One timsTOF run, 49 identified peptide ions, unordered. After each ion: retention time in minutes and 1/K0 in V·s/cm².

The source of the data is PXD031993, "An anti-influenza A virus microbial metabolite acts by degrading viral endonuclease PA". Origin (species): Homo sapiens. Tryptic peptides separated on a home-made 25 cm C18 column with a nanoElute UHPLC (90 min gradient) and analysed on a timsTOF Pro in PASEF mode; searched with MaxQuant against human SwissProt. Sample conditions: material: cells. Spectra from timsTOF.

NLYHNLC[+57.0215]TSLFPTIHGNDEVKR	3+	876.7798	51.9	1.128
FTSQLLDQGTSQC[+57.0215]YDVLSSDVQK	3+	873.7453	62.1	1.000
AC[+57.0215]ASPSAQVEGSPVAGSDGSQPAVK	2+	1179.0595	27.6	1.255
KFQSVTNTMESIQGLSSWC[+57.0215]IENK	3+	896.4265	68.6	0.994
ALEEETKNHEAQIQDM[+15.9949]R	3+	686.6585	12.3	0.888
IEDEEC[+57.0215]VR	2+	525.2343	10.4	0.862
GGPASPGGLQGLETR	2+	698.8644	34.0	0.980
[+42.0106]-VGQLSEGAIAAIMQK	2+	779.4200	87.0	1.132
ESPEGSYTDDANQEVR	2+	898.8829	19.5	1.067
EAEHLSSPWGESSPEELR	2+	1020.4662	42.8	1.172
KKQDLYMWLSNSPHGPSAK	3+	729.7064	39.0	0.961
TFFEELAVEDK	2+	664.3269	60.6	0.965
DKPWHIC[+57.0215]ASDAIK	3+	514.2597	32.1	0.873
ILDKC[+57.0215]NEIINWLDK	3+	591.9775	64.9	0.829
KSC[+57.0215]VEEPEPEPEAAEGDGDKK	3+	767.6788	12.0	1.024
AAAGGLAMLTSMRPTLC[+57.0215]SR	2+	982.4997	63.1	1.277
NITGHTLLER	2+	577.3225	23.4	0.940
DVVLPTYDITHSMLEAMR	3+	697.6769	82.2	0.878
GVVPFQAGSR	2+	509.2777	32.6	0.825
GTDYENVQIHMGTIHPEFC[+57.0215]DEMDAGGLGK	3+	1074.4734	60.1	1.100
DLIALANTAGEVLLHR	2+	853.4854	86.1	1.172
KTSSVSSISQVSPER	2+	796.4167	17.9	1.042
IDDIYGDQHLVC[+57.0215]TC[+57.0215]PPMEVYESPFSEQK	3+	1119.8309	69.2	1.079
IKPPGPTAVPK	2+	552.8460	19.4	0.912
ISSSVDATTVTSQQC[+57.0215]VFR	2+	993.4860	42.9	1.171
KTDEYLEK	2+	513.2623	8.9	0.870
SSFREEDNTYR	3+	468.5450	10.5	0.782
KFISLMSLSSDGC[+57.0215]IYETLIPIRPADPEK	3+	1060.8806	81.9	1.199
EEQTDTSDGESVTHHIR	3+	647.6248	10.2	0.879
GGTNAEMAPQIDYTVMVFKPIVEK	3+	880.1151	78.1	1.116
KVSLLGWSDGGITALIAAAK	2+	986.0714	83.3	1.205
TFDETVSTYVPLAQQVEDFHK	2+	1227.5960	71.6	1.316
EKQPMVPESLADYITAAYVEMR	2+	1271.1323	85.6	1.326
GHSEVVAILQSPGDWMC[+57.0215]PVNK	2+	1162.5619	69.8	1.259
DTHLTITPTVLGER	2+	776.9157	50.1	1.047
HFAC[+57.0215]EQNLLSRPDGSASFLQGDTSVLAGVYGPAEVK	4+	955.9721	72.5	1.144
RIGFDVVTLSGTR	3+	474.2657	51.2	0.782
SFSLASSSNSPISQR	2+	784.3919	39.3	1.045
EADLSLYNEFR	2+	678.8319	56.5	0.971
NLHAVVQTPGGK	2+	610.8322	16.3	0.917
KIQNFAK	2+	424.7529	8.3	0.792
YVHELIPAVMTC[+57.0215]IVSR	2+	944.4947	71.1	1.162
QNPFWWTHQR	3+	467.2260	47.1	0.758
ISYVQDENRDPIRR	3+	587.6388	19.2	0.846
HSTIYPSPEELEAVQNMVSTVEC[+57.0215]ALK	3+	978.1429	89.7	1.087
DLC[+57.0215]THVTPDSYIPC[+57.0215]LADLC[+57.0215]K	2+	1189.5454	73.3	1.324
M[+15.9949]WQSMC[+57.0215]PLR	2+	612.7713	39.4	0.913
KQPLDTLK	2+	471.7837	14.6	0.845
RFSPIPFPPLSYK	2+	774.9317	69.1	1.033